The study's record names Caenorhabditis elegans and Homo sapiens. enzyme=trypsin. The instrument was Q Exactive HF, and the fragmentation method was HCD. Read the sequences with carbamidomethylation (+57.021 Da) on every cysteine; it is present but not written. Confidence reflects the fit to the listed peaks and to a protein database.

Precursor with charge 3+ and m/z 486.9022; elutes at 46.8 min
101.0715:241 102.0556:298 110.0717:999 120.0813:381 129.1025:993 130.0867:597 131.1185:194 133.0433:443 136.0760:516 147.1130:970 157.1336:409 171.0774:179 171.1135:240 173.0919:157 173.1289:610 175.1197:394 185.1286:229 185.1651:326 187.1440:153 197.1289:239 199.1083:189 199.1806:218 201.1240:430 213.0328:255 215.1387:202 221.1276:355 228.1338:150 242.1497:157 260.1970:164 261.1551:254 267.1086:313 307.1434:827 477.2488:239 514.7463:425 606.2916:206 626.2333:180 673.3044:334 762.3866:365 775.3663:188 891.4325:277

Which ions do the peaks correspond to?
y1+ +K	147.1130
y2+ +C	307.1434
y4+ +GL	477.2488
y5+ +E	606.2916
y7+ +GV	762.3866
y8+ +E	891.4325
y9++ +H	514.7463
y12++ +STE	673.3044
b2+ +LS	201.1240
y1-H2O+	129.1025
y1-NH3+	130.0867
a2+	173.1289
GL internal	171.1135
EH internal	267.1086
imm(E)	102.0556
imm(H)	110.0717
imm(C(cam))	133.0433

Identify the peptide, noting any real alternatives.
{"LSTEHEGVEGLCK": 0.99}

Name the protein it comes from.
Plasma membrane calcium-transporting ATPase mca-1 (mca-1, G5EFR6, Caenorhabditis elegans), residues 62 to 74.

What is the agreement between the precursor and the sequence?
Compared with the calculated m/z (486.9013), the error amounts to +1.9 ppm.

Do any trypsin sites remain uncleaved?
Count: 0.

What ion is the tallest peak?
The ion at m/z 110.0717 is imm(H), corresponding to the immonium ion of histidine.